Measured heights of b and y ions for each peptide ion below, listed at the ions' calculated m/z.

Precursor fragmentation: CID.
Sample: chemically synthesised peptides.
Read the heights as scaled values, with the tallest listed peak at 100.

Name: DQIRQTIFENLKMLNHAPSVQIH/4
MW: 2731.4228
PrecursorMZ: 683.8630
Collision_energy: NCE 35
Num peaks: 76
199.113 1 y3^2+
244.093 2 b2
257.143 1 b4^2+
269.161 4 y2
292.164 1 y5^2+
296.828 1 y8^3+
321.172 1 b5^2+
340.690 18 y6^2+
357.177 1 b3
371.696 2 b6^2+
372.537 1 y10^3+
376.208 4 y7^2+
397.219 4 y3
416.217 1 y11^3+
428.238 3 b7^2+
444.738 2 y8^2+
458.915 1 y12^3+
496.272 7 b12^3+
496.288 7 y4
496.610 7 y13^3+
501.759 3 y9^2+
501.772 3 b8^2+
513.278 2 b4
534.624 3 y14^3+
558.301 2 y10^2+
566.293 5 b9^2+
583.320 7 y5
615.661 3 b15^3+
623.315 14 b10^2+
623.822 14 y11^2+
626.661 4 y16^3+
641.337 7 b5
661.347 100 b16^3+
664.356 5 y17^3+
679.857 1 b11^2+
680.373 1 y6
698.038 2 y18^3+
717.377 1 b18^3+
740.725 1 y19^3+
742.384 8 b6
744.411 4 y13^2+
746.388 2 b19^3+
751.410 10 y7
779.411 2 b20^3+
792.758 3 y20^3+
801.433 6 y14^2+
809.424 5 b13^2+
830.453 3 y21^3+
855.468 27 b7
859.792 17 b22^3+
865.954 14 y15^2+
865.967 14 b14^2+
888.469 2 y8
922.988 72 b15^2+
939.488 10 y16^2+
991.517 17 b16^2+
996.030 1 y17^2+
1002.512 7 y9
1002.537 7 b8
1027.036 24 b17^2+
1046.554 1 y18^2+
1075.562 1 b18^2+
1110.583 1 y19^2+
1115.596 1 y10
1119.078 1 b19^2+
1131.579 6 b9
1168.613 1 b20^2+
1188.634 1 y20^2+
1232.642 1 b21^2+
1245.622 3 b10
1246.636 2 y11
1358.706 5 b11
1374.731 1 y12
1486.801 1 b12
1487.815 1 y13
1601.858 1 y14

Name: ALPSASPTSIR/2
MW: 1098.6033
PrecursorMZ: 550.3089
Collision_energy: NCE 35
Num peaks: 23
175.119 1 y1
185.128 1 b2
282.181 1 b3
287.171 1 y5^2+
288.203 1 y2
366.206 1 y7^2+
369.213 1 b4
375.235 1 y3
409.722 1 y8^2+
440.250 2 b5
458.248 100 y9^2+
476.283 1 y4
514.790 1 y10^2+
527.282 1 b6
573.336 2 y5
624.335 1 b7
660.367 4 y6
725.383 1 b8
731.405 1 y7
812.415 1 b9
818.437 1 y8
915.489 4 y9
925.499 1 b10

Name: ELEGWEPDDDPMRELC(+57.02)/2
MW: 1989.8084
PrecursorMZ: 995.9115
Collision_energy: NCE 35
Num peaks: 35
292.133 1 y2
372.177 1 b3
421.175 1 y3
429.198 1 b4
518.215 1 y8^2+
575.729 1 y9^2+
577.276 4 y4
615.277 6 b5
624.255 4 y10^2+
688.776 2 y11^2+
708.317 3 y5
744.320 17 b6
781.816 2 y12^2+
785.828 5 b13^2+
805.370 29 y6
841.373 6 b7
874.848 7 y14^2+
906.891 50 b15^2+
920.396 18 y7
931.390 5 y15^2+
956.400 10 b8
1035.423 5 y8
1071.427 5 b9
1150.450 3 y9
1186.453 11 b10
1247.503 100 y10
1283.506 1 b11
1376.546 25 y11
1414.547 2 b12
1562.625 2 y12
1570.648 3 b13
1619.646 5 y13
1699.690 4 b14
1748.689 1 y14
1812.775 4 b15

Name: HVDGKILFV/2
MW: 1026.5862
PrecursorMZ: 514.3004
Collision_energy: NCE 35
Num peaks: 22
205.095 1 b4^2+
237.135 45 b2
265.155 31 y2
269.143 1 b5^2+
310.213 1 y5^2+
325.685 2 b6^2+
352.162 7 b3
378.239 3 y3
382.227 12 b7^2+
396.237 2 y7^2+
409.183 2 b4
445.771 1 y8^2+
455.761 100 b8^2+
491.323 19 y4
537.278 10 b5
619.418 1 y5
650.362 13 b6
676.439 12 y6
763.446 45 b7
791.466 83 y7
890.535 19 y8
910.515 3 b8

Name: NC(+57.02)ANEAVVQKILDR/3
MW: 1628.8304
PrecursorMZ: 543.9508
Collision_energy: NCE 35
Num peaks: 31
175.119 2 y1
202.119 1 y3^2+
275.081 12 b2
290.146 1 y2
322.708 1 y5^2+
346.118 3 b3
386.737 1 y6^2+
403.230 3 y3
436.272 5 y7^2+
460.161 3 b4
485.806 9 y8^2+
516.314 6 y4
521.324 12 y9^2+
557.769 1 b10^2+
589.203 1 b5
614.311 1 b11^2+
642.867 37 y11^2+
644.409 16 y5
660.241 2 b6
678.386 100 y12^2+
728.367 2 b13^2+
758.401 5 y13^2+
759.309 3 b7
772.468 1 y6
858.377 1 b8
871.536 1 y7
970.604 1 y8
986.436 1 b9
1041.641 1 y9
1114.531 1 b10
1170.684 1 y10

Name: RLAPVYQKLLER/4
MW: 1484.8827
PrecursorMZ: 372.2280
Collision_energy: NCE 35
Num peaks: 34
152.584 1 y2^2+
171.118 1 b3^2+
175.119 1 y1
209.126 1 y3^2+
219.645 18 b4^2+
262.833 1 y6^3+
265.668 1 y4^2+
269.179 3 b5^2+
270.192 2 b2
304.162 1 y2
317.187 13 y7^3+
329.716 1 y5^2+
341.230 27 b3
350.711 1 b6^2+
357.222 1 b9^3+
382.561 19 y9^3+
393.745 6 y6^2+
406.240 1 y10^3+
414.740 1 b7^2+
417.246 1 y3
438.282 5 b4
443.934 1 y11^3+
475.277 100 y7^2+
478.787 1 b8^2+
524.811 7 y8^2+
530.330 1 y4
535.329 1 b9^2+
537.351 6 b5
573.338 4 y9^2+
591.872 1 b10^2+
658.425 1 y5
700.414 1 b6
786.483 1 y6
828.473 1 b7

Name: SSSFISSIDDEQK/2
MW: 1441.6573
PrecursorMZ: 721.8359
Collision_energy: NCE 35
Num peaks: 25
262.103 1 b3
275.171 2 y2
374.180 1 y6^2+
404.214 2 y3
409.172 6 b4
461.212 1 y8^2+
517.754 2 y9^2+
519.241 10 y4
522.256 20 b5
591.288 10 y10^2+
609.288 8 b6
634.268 38 y5
678.320 6 y12^2+
696.320 3 b7
747.352 17 y6
809.404 4 b8
834.384 34 y7
921.416 100 y8
924.431 6 b9
1034.500 27 y9
1039.458 3 b10
1168.500 3 b11
1181.568 6 y10
1268.600 2 y11
1296.559 5 b12

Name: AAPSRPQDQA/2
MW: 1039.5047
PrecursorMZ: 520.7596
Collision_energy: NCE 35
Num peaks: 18
218.114 1 y2
240.134 1 b3
327.166 1 b4
333.140 1 y3
412.206 1 b8^2+
449.723 100 y8^2+
461.199 1 y4
476.236 7 b9^2+
483.267 3 b5
485.241 1 y9^2+
558.252 3 y5
580.320 1 b6
708.379 1 b7
714.353 1 y6
801.385 1 y7
823.406 1 b8
898.438 3 y8
951.464 1 b9

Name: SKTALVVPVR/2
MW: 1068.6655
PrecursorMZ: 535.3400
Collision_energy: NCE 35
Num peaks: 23
175.119 3 y1
216.134 42 b2
274.187 1 y2
285.192 1 y5^2+
317.182 10 b3
341.734 1 y6^2+
350.224 1 b7^2+
371.240 35 y3
377.253 1 y7^2+
388.219 14 b4
448.284 1 b9^2+
470.309 53 y4
491.824 4 y9^2+
501.303 34 b5
569.377 78 y5
600.372 33 b6
682.461 44 y6
699.440 25 b7
753.498 51 y7
796.493 1 b8
854.546 100 y8
895.561 3 b9
982.641 1 y9

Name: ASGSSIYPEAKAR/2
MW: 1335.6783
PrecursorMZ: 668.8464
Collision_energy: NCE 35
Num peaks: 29
216.098 1 b3
246.156 3 y2
303.130 3 b4
336.195 3 y6^2+
374.251 5 y3
390.162 2 b5
417.727 5 y7^2+
445.288 24 y4
474.269 2 y8^2+
503.246 6 b6
517.785 9 y9^2+
546.272 1 b11^2+
561.301 8 y10^2+
574.331 4 y5
581.791 2 b12^2+
589.812 21 y11^2+
633.328 12 y12^2+
671.383 3 y6
763.362 1 b8
834.447 100 y7
892.405 2 b9
947.531 17 y8
963.442 2 b10
1034.563 11 y9
1091.537 1 b11
1121.595 1 y10
1162.574 2 b12
1178.616 2 y11
1265.648 1 y12